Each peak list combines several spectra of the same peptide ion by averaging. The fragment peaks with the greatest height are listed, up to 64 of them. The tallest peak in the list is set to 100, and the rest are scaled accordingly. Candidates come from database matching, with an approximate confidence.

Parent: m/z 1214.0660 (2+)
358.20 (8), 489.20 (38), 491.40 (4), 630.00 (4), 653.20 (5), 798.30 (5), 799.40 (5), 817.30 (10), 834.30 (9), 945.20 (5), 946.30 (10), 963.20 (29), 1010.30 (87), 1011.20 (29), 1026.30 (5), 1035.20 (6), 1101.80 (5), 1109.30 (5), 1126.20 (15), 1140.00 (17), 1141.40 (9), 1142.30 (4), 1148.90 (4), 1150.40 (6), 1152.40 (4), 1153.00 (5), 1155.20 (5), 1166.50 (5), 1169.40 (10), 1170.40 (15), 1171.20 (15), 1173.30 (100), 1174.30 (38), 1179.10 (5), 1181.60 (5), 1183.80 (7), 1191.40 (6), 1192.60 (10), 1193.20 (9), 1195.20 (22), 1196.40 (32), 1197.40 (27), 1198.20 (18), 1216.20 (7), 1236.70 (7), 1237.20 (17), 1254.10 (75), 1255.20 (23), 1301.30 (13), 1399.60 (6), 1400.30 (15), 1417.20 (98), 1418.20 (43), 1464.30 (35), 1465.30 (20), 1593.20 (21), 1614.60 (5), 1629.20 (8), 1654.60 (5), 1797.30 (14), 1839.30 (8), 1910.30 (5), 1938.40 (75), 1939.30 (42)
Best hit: IC[+57.0215]NELGFEYQYPDPLVMPLE, 0.90
Formula: C111H163N23O34S2 | Calculated monoisotopic mass: 2426.1174 Da | Cleavages seen: 9 of 19 | Protein match: Protein YeeZ (yeeZ, P0AD12) | Protein positions: 255-274 | Species: Escherichia coli | Order not shown by the fragments: I1-L5, G6-F7, P12-D13, P14-V16, P18-E20
Matched peaks:
358.20 8 y3
489.20 38 y4
491.40 4 none
630.00 4 b5
653.20 5 none
798.30 5 y7
799.40 5 none
817.30 10 b7-NH3
834.30 9 b7
945.20 5 b8-H2O
946.30 10 b8-NH3
963.20 29 b8
1010.30 87 y9
1011.20 29 y9 13C
1026.30 5 none
1035.20 6 none
1101.80 5 none
1109.30 5 b9-NH3
1126.20 15 b9
1140.00 17 none
1141.40 9 none
1142.30 4 none
1148.90 4 none
1150.40 6 none
1152.40 4 none
1153.00 5 none
1155.20 5 y10-H2O
1166.50 5 none
1169.40 10 none
1170.40 15 none
1171.20 15 none
1173.30 100 y10
1174.30 38 y10 13C
1179.10 5 none
1181.60 5 none
1183.80 7 none
1191.40 6 none
1192.60 10 none
1193.20 9 none
1195.20 22 none
1196.40 32 none
1197.40 27 none
1198.20 18 none
1216.20 7 none
1236.70 7 none
1237.20 17 b10-NH3
1254.10 75 b10
1255.20 23 b10 13C
1301.30 13 y11
1399.60 6 none
1400.30 15 b11-NH3
1417.20 98 b11
1418.20 43 b11 13C
1464.30 35 y12
1465.30 20 y12 13C
1593.20 21 none
1614.60 5 none
1629.20 8 b13
1654.60 5 none
1797.30 14 none
1839.30 8 none
1910.30 5 none
1938.40 75 b16
1939.30 42 b16 13C

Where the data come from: Taxon: Escherichia coli. Precursor fragmentation: CID. Fragment tolerance: 0.5 m/z.